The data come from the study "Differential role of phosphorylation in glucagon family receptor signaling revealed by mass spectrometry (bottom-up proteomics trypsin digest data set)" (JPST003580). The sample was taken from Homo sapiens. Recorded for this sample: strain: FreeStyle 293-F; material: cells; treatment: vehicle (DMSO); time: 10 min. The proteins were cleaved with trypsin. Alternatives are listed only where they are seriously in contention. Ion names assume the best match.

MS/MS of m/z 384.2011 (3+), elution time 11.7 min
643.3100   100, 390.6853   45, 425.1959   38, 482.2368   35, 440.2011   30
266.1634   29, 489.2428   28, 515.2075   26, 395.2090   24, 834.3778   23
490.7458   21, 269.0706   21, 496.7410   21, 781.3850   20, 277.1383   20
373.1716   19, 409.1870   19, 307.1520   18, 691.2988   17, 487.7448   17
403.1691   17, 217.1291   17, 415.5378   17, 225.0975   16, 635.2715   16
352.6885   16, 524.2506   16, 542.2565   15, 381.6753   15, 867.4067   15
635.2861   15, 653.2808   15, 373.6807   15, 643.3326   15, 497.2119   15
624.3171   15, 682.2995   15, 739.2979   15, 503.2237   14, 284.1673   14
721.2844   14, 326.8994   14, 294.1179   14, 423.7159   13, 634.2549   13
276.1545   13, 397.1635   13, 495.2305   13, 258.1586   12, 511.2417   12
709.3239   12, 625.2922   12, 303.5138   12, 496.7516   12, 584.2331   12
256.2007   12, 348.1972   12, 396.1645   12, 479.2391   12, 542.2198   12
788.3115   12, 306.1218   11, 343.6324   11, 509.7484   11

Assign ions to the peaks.
y2 +HK (284.17); y4 +EE (542.26); y5 +T (643.31); y6²⁺ +H (390.69); y8²⁺ +LS (490.75); b7 (867.41); y2-H2O (266.16); y3-H2O (395.21); y4-H2O (524.25); y5-H2O (625.29); y6-H2O²⁺ (381.68); y7-H2O²⁺ (425.20); y8-NH3²⁺ (482.24); a2 (256.20)

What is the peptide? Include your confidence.
1. [Carbamidomethyl]-ILSHTEEHK (90%)

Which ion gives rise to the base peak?
m/z 643.3100 represents y5, namely the last 5 residues (TEEHK), charge 1+.